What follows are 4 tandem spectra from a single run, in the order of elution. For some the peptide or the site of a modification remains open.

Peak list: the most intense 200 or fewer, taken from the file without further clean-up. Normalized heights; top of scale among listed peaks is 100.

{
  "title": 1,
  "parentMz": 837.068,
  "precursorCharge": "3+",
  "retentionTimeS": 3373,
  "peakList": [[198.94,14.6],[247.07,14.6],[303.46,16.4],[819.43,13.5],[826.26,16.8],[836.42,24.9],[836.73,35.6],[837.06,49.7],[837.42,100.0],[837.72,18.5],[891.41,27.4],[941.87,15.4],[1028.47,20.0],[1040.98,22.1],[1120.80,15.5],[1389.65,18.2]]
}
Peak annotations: 891.41 (y9), 1028.47 (y10 +H), 1040.98 (y20^2), 836.73 (p^3), 837.06 (p^3 13C)
Top hit: KADITTDDVSYISAHGTGTQANDK isolated at M+1
ID confidence: 0.60
Close rivals: something unlisted 0.40

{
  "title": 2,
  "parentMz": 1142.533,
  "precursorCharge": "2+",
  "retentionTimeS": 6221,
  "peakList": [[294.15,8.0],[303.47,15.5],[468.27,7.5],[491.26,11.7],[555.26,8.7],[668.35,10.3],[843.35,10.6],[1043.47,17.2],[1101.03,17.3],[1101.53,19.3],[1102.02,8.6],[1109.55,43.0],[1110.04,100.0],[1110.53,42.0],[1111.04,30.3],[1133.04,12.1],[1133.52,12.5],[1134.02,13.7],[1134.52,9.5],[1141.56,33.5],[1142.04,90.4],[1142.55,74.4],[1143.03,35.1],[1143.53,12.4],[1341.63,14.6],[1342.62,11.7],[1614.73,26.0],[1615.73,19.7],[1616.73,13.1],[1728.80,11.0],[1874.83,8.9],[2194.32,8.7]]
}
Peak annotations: 294.15 (y2 +M[Oxidation]K), 555.26 (y4 +FN), 843.35 (b8), 1043.47 (b10 +SI), 1341.63 (b13 +GQL), 1614.73 (b16 +SAD), 1342.62 (b13 13C), 1615.73 (b16 13C), 1616.73 (b16 13C2)
Top hit: NGAEDRAESIGQLSADIFNM[Oxidation]K isolated at M+2
ID confidence: 0.60
Close rivals: NGAEDRAESIGQLSADIFN[Deamidated]M[Oxidation]K isolated at M+1 0.30; something unlisted 0.10
A deamidated peptide is hard to tell from a heavier isotope of the unmodified one.
Species: Bacillus atrophaeus

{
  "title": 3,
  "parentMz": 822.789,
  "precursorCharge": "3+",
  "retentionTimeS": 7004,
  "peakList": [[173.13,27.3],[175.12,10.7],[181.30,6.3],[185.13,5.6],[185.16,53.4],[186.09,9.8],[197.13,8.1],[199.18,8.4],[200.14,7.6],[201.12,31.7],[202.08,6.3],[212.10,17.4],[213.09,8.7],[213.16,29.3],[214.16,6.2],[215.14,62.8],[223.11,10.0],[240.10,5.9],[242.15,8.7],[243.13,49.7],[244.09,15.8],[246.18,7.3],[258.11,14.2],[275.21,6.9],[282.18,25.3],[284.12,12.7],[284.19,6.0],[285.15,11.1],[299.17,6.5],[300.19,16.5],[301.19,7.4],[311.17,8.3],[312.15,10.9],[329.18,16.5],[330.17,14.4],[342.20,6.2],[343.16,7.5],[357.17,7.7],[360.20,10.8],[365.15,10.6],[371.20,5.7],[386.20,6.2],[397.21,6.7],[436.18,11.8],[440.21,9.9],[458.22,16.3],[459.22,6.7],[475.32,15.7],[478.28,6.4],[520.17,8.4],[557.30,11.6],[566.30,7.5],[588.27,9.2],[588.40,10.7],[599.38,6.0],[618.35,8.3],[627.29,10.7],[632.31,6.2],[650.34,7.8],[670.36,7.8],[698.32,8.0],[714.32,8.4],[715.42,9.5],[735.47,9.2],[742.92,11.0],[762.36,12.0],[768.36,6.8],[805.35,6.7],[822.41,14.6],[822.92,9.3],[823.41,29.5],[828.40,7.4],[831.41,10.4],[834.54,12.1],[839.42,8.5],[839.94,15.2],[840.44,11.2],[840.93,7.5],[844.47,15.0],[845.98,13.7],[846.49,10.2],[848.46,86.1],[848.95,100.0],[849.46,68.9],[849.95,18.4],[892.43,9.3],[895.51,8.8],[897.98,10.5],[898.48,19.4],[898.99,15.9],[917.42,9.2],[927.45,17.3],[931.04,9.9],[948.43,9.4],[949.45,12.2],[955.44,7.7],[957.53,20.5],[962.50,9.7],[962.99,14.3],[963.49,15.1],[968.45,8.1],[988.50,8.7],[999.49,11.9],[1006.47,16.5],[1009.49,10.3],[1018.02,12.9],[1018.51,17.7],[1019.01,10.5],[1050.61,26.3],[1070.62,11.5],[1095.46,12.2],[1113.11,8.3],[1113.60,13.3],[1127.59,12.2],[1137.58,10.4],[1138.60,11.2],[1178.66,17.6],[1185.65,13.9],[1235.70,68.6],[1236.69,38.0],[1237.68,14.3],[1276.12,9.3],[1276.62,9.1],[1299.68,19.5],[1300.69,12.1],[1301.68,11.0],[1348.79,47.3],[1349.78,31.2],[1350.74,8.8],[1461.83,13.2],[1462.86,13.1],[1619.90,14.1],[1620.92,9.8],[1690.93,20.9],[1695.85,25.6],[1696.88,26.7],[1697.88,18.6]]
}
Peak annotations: 175.12 (y1 +R), 360.20 (y3 +QG), 715.42 (y6 +NKI), 844.47 (y7 +E), 957.53 (y8 +L), 1070.62 (y9 +I), 1185.65 (y10 +D), 1299.68 (y11 +N), 650.34 (y11^2), 1695.85 (y15), 848.46 (y15^2), 897.98 (y16^2 +V), 962.50 (y17^2 +E), 213.16 (b2 +VI), 300.19 (b3 +S), 670.36 (b6 +LQE), 839.94 (y15-17^2), 1018.02 (y18-17^2), 282.18 (b3-18), 185.16 (a2), 284.12 (PDA internal), 299.17 (ALN internal), 312.15 (VPD internal), 329.18 (SLQ internal), 342.20 (DIL internal), 343.16 (LND internal), 357.17 (QEV internal), 214.16 (b2 13C), 301.19 (b3 13C), 848.95 (y15^2 13C), 849.46 (y15^2 13C2), 898.48 (y16^2 13C), 898.99 (y16^2 13C2)
Top hit: VISLQEVPDALNDILENKIQGR isolated at M+2
ID confidence: 0.99
Theoretical neutral mass: 2463.3333 Da | Matched intensity: 33% | Species: Bacillus atrophaeus

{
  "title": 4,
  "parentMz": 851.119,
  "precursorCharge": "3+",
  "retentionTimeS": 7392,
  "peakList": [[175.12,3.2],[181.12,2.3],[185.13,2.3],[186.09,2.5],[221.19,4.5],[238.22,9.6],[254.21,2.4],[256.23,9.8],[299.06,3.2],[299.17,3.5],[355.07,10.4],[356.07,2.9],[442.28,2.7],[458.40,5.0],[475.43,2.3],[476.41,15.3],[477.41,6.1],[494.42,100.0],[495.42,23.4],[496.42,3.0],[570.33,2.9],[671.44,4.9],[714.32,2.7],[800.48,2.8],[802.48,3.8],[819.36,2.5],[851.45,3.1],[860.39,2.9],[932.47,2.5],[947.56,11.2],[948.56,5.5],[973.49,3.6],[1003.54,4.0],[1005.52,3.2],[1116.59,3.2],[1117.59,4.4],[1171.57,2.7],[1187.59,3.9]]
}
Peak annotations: 671.44 (y6), 800.48 (y7 +E), 947.56 (y8 +F), 186.09 (b2 +NA), 860.39 (b8), 973.49 (b9 +I), 1187.59 (b11 +LT), 714.32 (b7-17), 948.56 (y8 13C)
Top hit: NAGFQNVEILTTDTVFEGIQLIK isolated at M+1
ID confidence: 0.90
Theoretical neutral mass: 2549.3377 Da | Matched intensity: 14% | Species: Bacillus atrophaeus

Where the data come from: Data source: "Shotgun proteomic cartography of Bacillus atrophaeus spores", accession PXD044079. Origin (species): Bacillus atrophaeus ATCC 9372. Sample details: strain: ATCC 9372; material: spores; extract: SDS-PAGE single band, trypsin digest. The peptides result from digestion with trypsin. For these measurements the instrument was Q Exactive HF.